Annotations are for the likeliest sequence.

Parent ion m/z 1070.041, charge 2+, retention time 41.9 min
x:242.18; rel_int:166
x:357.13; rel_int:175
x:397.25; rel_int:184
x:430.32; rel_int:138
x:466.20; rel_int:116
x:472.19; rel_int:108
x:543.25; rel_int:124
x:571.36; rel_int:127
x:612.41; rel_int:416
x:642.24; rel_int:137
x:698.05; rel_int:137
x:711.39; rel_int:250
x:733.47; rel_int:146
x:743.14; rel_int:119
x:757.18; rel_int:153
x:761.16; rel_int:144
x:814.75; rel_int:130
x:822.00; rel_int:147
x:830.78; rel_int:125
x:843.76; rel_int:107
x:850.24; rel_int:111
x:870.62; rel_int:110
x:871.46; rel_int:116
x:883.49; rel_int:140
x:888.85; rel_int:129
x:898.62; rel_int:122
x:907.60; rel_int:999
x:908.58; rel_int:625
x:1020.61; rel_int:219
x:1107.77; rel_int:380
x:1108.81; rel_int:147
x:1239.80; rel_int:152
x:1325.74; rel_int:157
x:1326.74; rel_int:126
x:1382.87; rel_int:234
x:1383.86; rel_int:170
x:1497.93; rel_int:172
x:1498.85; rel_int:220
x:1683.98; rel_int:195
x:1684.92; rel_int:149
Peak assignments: y3 +HLK at 397.25 | y6 +GGT at 612.41 | y7 +V at 711.39 | y9 +PV at 907.60 | y10 +L at 1020.61 | y11 +S at 1107.77 | y13 +SM at 1325.74 | y14 +G at 1382.87 | y15 +D at 1497.93 | y17 +DA at 1683.98 | b5 at 571.36 | b6 +A at 642.24 | b7 +D at 757.18 | y2-H2O at 242.18 | b9-H2O at 883.49 | a5 at 543.25 | y9 13C at 908.58 | y11 13C at 1108.81 | y13 13C at 1326.74 | y14 13C at 1383.86 | y17 13C at 1684.92
Call: VDIQDADGSMSLPVVGGTHLK
ID confidence: firm, 99%
Mods: none
Molecular formula: C91H151N25O32S
Share of listed intensity explained: 67%
Bond coverage: 11 of 20
Species: Ruminiclostridium cellulolyticum
Neutral mass: 2138.067 Da
Stretches of unproven order: V1-Q4, S9-M10, P13-V14, G16-T18, H19-K21

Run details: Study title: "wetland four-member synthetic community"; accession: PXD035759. The digest was prepared with trypsin. Acquisition details: instrument LTQ Orbitrap Elite, fragmentation HCD. Low-resolution MS/MS; allow 0.5 m/z on fragment masses.